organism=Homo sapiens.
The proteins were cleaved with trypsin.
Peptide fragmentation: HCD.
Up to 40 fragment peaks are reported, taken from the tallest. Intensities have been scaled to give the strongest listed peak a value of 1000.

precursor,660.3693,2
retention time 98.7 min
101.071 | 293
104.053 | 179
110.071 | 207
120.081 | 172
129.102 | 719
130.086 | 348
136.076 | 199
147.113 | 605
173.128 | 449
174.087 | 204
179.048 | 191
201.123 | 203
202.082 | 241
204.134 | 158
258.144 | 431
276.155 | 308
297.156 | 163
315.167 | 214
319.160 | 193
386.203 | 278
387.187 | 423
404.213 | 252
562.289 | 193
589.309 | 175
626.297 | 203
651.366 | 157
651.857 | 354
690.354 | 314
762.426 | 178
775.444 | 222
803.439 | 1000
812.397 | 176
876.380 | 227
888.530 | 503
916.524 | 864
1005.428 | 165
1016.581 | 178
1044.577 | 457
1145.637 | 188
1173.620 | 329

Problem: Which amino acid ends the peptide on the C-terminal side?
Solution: K = lysine.

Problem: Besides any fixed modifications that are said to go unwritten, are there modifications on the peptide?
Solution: No reportable modification.

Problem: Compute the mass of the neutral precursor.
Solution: 1318.724 Da, found by subtracting 1.00728 from the m/z and multiplying the difference by 2.

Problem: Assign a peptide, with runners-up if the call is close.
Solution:
1. RLSEFGLIQEK	99%

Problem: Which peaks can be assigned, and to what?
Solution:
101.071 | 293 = Imm-Q
104.053 | 179 = ?
110.071 | 207 = ?
120.081 | 172 = Imm-F
129.102 | 719 = y1-H2O
130.086 | 348 = y1-NH3
136.076 | 199 = ?
147.113 | 605 = y1
173.128 | 449 = int LS-CO
174.087 | 204 = ?
179.048 | 191 = ?
201.123 | 203 = int LS
202.082 | 241 = ?
204.134 | 158 = ?
258.144 | 431 = y2-H2O
276.155 | 308 = y2
297.156 | 163 = ?
315.167 | 214 = ?
319.160 | 193 = ?
386.203 | 278 = y3-H2O
387.187 | 423 = y3-NH3
404.213 | 252 = y3
562.289 | 193 = ?
589.309 | 175 = ?
626.297 | 203 = ?
651.366 | 157 = precursor-H2O++
651.857 | 354 = precursor-NH3++
690.354 | 314 = b6
762.426 | 178 = ?
775.444 | 222 = a7
803.439 | 1000 = b7
812.397 | 176 = ?
876.380 | 227 = ?
888.530 | 503 = a8
916.524 | 864 = b8
1005.428 | 165 = ?
1016.581 | 178 = a9
1044.577 | 457 = b9
1145.637 | 188 = ?
1173.620 | 329 = b10

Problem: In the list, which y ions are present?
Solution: y1, y2 and y3.

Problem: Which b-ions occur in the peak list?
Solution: b6, b7, b8, b9 and b10.

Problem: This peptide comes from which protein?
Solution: Complex I assembly factor ACAD9, mitochondrial (ACAD9, Q9H845), residues 335 to 345.

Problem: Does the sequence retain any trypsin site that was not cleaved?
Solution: 1, C-terminal to R1.